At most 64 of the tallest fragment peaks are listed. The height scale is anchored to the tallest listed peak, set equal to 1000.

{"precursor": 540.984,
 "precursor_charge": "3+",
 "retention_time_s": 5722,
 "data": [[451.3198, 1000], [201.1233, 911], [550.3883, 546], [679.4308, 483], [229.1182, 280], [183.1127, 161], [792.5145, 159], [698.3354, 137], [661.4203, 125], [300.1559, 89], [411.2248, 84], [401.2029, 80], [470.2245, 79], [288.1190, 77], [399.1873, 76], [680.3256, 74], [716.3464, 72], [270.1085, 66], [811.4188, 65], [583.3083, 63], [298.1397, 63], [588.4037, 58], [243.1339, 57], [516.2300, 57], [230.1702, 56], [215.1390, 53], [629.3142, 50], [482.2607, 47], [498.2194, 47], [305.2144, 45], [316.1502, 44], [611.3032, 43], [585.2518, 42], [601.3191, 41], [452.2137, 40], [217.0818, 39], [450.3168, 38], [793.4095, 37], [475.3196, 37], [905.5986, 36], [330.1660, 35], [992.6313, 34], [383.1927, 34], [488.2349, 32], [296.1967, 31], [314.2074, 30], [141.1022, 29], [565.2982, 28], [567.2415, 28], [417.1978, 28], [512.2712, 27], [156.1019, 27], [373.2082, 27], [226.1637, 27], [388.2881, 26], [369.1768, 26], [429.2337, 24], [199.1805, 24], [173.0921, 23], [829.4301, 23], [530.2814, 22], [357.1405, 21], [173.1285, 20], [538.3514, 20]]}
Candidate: DLATDLSLIEVK(tmtpro) - 99%
Theoretical neutral mass: 1619.9306 Da | Matched intensity: 81% | Bond coverage: 10 of 11 | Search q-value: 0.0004 | Source protein: Microtubule-associated protein 2 (Map2, P15146) | Observed mass: 1619.930 Da
Annotation: 173.0921 int. AT; 201.1233 a2; 215.1390 int. IE-CO; 217.0818 int. TD; 226.1637 y1 2+; 229.1182 b2; 243.1339 int. IE; 270.1085 int. ATD-H2O; 288.1190 int. ATD; 296.1967 int. LSL-H2O; 298.1397 int. DLS-H2O; 300.1559 b3; 305.2144 intact tag; 314.2074 int. LSL; 316.1502 int. DLS; 330.1660 int. TDL; 373.2082 a4; 383.1927 b4-H2O; 401.2029 b4; 417.1978 int. TDLS; 429.2337 int. DLSL; 451.3198 y1; 488.2349 a5; 498.2194 b5-H2O; 516.2300 b5; 550.3883 y2; 601.3191 a6; 611.3032 b6-H2O; 629.3142 b6; 661.4203 y3-H2O; 679.4308 y3; 698.3354 b7-H2O; 716.3464 b7; 792.5145 y4; 811.4188 b8-H2O; 829.4301 b8; 905.5986 y5; 992.6313 y6

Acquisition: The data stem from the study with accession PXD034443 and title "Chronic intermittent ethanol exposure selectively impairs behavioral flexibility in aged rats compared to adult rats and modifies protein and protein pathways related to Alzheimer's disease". The sample derives from Rattus norvegicus. Enzyme: trypsin. Source instrument: Q Exactive HF.